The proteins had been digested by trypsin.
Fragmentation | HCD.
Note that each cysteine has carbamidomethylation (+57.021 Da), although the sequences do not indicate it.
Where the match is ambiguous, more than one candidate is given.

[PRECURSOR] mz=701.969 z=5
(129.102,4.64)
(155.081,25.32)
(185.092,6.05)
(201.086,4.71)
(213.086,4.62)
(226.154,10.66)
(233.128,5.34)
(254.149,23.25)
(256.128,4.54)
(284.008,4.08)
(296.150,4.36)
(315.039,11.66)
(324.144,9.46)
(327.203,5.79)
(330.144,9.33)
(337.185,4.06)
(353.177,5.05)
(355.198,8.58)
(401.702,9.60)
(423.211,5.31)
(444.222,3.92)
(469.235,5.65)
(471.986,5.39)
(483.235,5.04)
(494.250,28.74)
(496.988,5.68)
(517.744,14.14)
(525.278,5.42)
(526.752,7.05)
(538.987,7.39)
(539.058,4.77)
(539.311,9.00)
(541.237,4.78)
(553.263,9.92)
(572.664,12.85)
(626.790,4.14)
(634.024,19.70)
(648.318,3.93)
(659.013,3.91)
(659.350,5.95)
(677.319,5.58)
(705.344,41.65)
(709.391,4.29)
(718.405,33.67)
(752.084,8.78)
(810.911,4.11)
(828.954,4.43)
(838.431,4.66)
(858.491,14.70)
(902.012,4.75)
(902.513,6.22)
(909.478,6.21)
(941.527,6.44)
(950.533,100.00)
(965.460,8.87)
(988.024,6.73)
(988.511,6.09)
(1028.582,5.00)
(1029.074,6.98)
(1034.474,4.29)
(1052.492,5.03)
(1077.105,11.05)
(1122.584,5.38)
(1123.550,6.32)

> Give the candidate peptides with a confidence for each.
{"HWVAPGGPYSAETPGVPSPIAALKNVAEALGHSPK": "99%"}

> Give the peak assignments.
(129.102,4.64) y1-H2O
(155.081,25.32) PG internal
(185.092,6.05) PS internal
(201.086,4.71) AE internal
(213.086,4.62) unknown
(226.154,10.66) y2-H2O
(233.128,5.34) unknown
(254.149,23.25) PGV internal
(256.128,4.54) TPG internal
(284.008,4.08) unknown
(296.150,4.36) b5^2
(315.039,11.66) unknown
(324.144,9.46) b2
(327.203,5.79) unknown
(330.144,9.33) unknown
(337.185,4.06) unknown
(353.177,5.05) b7^2
(355.198,8.58) y7^2
(401.702,9.60) b8^2
(423.211,5.31) b3
(444.222,3.92) unknown
(469.235,5.65) unknown
(471.986,5.39) unknown
(483.235,5.04) b9^2
(494.250,28.74) b4
(496.988,5.68) unknown
(517.744,14.14) b10-H2O^2
(525.278,5.42) y5
(526.752,7.05) b10^2
(538.987,7.39) unknown
(539.058,4.77) unknown
(539.311,9.00) unknown
(541.237,4.78) unknown
(553.263,9.92) b11-H2O^2
(572.664,12.85) y17^3
(626.790,4.14) b12^2
(634.024,19.70) y19^3
(648.318,3.93) b6
(659.013,3.91) unknown
(659.350,5.95) unknown
(677.319,5.58) b13^2
(705.344,41.65) b7
(709.391,4.29) y7
(718.405,33.67) y22^3
(752.084,8.78) y23^3
(810.911,4.11) unknown
(828.954,4.43) unknown
(838.431,4.66) y8
(858.491,14.70) y17^2
(902.012,4.75) y18^2
(902.513,6.22) y18^2 isotope
(909.478,6.21) y9
(941.527,6.44) y19-H2O^2
(950.533,100.00) y19^2
(965.460,8.87) b9
(988.024,6.73) unknown
(988.511,6.09) unknown
(1028.582,5.00) y21^2
(1029.074,6.98) unknown
(1034.474,4.29) b10-H2O
(1052.492,5.03) b10
(1077.105,11.05) y22^2
(1122.584,5.38) y11
(1123.550,6.32) unknown

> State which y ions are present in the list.
y5, y7, y8, y9, y11, y17, y18, y19, y21, y22 and y23.